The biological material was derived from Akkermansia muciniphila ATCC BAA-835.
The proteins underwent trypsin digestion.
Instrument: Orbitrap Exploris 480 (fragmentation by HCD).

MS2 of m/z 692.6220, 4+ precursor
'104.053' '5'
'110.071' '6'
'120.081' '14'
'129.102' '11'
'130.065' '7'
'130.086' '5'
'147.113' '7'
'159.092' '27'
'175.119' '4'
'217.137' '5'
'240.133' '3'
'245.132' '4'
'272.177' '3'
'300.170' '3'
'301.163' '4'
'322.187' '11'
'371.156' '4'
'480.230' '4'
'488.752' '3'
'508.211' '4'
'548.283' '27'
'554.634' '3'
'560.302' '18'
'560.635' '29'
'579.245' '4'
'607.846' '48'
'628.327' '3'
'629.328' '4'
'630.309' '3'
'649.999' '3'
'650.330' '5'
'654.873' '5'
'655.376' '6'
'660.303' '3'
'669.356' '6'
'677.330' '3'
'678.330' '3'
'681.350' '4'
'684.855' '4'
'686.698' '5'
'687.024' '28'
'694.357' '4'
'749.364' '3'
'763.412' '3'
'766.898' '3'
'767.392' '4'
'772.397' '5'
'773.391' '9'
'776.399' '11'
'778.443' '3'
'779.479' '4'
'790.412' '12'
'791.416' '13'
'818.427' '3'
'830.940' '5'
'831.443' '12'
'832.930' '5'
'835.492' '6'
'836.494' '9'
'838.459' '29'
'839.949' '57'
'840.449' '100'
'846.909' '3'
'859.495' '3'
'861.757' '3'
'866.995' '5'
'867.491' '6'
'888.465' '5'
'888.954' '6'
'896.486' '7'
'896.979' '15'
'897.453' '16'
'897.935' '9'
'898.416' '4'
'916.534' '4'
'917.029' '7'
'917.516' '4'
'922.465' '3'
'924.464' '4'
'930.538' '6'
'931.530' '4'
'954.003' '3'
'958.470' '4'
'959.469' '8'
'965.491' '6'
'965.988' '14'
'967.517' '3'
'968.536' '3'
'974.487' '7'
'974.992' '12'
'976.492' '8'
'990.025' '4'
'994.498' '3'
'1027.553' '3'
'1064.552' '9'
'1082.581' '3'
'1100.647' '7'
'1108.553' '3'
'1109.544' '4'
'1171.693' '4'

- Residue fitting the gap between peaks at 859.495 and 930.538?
  Observed difference: 71.043. Matching residue: alanine (A). Residue mass: 71.037.

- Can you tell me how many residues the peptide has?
  Its length is 25 residues.

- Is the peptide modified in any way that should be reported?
  Modifications to report: none.

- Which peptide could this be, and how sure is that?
  QKGYEALWLPGTDHAGIATQVRVEK [0.99]

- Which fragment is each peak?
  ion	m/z
y1	147.113
y7	859.495
y8	930.538
y10	1100.647
y11	1171.693
y12++	654.873
y15++	791.416
y16++	839.949
y16+++	560.302
y17++	896.486
b6	677.330
b7	790.412
b8	976.492
b8++	488.752
b23+++	831.443
y1-H2O	129.102
y1-NH3	130.086
y16-H2O++	830.940
b2-NH3	240.133
b2-H2O++	120.081
b6-NH3	660.303
b7-H2O	772.397
b7-NH3	773.391
b8-H2O	958.470
b8-NH3	959.469
b8-NH3++	480.230
PGTD internal	371.156
Imm-H	110.071
Imm-W	159.092
y16+++ isotope	560.635
y12++ isotope	655.376
y16++ isotope	840.449
Probable second peptide in the scan: GSRPMVFFANMGPLRQHK (3+, m/z 691.69): b3 301.163, b6 628.327, y7 835.492, b8 922.465